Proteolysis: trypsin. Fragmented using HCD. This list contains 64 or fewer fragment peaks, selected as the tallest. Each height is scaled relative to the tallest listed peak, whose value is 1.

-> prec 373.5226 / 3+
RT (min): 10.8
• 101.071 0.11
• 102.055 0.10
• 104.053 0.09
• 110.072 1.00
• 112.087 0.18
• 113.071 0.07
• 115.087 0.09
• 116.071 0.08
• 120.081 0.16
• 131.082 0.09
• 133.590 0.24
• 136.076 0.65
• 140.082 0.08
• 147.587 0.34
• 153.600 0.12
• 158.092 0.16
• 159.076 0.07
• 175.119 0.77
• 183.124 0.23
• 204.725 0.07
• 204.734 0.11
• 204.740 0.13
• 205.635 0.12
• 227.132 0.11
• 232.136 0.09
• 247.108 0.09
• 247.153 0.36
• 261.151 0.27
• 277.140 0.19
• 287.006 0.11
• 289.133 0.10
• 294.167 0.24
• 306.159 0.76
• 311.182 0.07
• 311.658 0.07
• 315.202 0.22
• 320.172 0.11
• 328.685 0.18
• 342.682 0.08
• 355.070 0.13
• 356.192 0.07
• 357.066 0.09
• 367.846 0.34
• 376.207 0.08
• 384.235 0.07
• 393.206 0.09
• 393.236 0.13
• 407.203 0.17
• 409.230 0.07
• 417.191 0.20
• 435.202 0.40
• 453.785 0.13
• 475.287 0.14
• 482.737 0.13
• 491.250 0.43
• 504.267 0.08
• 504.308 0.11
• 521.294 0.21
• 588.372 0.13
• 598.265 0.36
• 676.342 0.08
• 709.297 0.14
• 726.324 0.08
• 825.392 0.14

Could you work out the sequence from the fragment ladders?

Neutral mass 1117.546 Da (precursor m/z 373.5226, 3+).

y-ion ladder, read starting at the C-terminus, from H2O plus a proton (19.018):
y1 175.119: +156.101 = R
y2 306.159: +131.040 = M
y3 435.202: +129.043 = E
y4 598.265: +163.063 = Y
y5 726.324: +128.059 = Q
y6 825.392: +99.068 = V
From the last y ion to the whole peptide (MH+): 293.16 = possibly H + R (order not shown)

Stepping through the b ions from the N-terminus, beginning from a proton (1.007):
b2 294.167: +293.160 = possibly H + R (order not shown)
b3 393.236: +99.069 = V
b4 521.294: +128.058 = Q

Together the steps give <293.160>VQYEMR, with each open stretch written as its mass.

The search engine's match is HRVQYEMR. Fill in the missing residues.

- HR: calculated 293.160, observed 293.160
Whole peptide: calculated 1117.545 Da, measured 1117.546.

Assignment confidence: firm
Assignments: immonium Q (101.071), immonium E (102.055), immonium M (104.053), immonium H (110.072), immonium R-NH3 (112.087), immonium Y (136.076), b(2)++ (147.587), y(1)-NH3+ (158.092), y(1)+ (175.119), b(4)++ (261.151), b(2)-NH3+ (277.140), y(2)-NH3+ (289.133), b(2)+ (294.167), y(2)+ (306.159), b(5)++ (342.682), p-NH3+++ (367.846), b(3)-NH3+ (376.207), int(RVQ) (384.235), b(3)+ (393.236), b(6)++ (407.203), y(3)-H2O+ (417.191), y(3)+ (435.202), y(7)-NH3++ (482.737), y(7)++ (491.250), b(4)-NH3+ (504.267), b(4)+ (521.294), y(4)+ (598.265), y(5)-NH3+ (709.297), y(5)+ (726.324), y(6)+ (825.392)